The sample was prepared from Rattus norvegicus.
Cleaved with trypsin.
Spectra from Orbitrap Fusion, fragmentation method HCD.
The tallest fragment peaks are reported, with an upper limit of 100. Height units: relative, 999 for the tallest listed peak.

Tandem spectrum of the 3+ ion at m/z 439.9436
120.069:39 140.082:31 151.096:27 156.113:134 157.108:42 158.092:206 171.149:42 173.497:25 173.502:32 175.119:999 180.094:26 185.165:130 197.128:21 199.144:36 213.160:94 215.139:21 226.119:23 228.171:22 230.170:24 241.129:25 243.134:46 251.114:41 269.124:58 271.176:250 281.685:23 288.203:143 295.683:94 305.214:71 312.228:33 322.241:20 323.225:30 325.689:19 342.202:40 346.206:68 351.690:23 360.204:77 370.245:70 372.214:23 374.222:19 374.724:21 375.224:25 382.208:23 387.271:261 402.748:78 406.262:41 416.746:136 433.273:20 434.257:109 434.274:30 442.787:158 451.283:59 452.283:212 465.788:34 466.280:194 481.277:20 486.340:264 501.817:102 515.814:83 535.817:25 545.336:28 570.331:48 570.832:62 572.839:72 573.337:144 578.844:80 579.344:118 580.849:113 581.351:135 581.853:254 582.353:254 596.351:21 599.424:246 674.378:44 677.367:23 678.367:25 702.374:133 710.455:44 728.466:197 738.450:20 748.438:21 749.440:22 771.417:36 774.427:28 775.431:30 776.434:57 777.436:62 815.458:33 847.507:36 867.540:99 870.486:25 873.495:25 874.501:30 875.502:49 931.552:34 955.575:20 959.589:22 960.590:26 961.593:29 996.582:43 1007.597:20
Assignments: 175.119 (y1+) | 486.340 (y4+) | 387.271 (y3+) | 271.176 (y2-NH3+) | 599.424 (y5+) | 158.092 (y1-NH3+) | 728.466 (y6+) | 466.280 (b5++) | 442.787 (y7++) | 573.337 (b2-NH3+) | 288.203 (y2+) | 416.746 (b4++) | 702.374 (b3-NH3+) | 185.165 (int(LV-CO)) | 434.257 (b1+) | 867.540 (y7-NH3+) | 213.160 (int(LV)) | 295.683 (b2++) | 515.814 (b6++) | 360.204 (b3++) | 305.214 (intact tag) | 370.245 (y3-NH3+) | 243.134 (int(EL)) | 710.455 (y6-H2O+) | 171.149 (int(VV-CO)) | 157.108 (y1-H2O+) | 406.262 (a1+) | 342.202 (int(ELV)) | 199.144 (int(VV)) | 931.552 (b5+) | 312.228 (int(LVV)) | 815.458 (b4-NH3+) | 351.690 (b3-NH3++) | 215.139 (int(EL-CO))
Candidate: (tmtpro)-ERELVVLR
Estimated probability: 99%
Chemical formula: C52[13C]7H105N15[15N]2O16 | Calculated monoisotopic mass: 1316.8101 Da | Mass error: -0.8 ppm | Intensity explained: 59% | Measured neutral mass: 1316.809 Da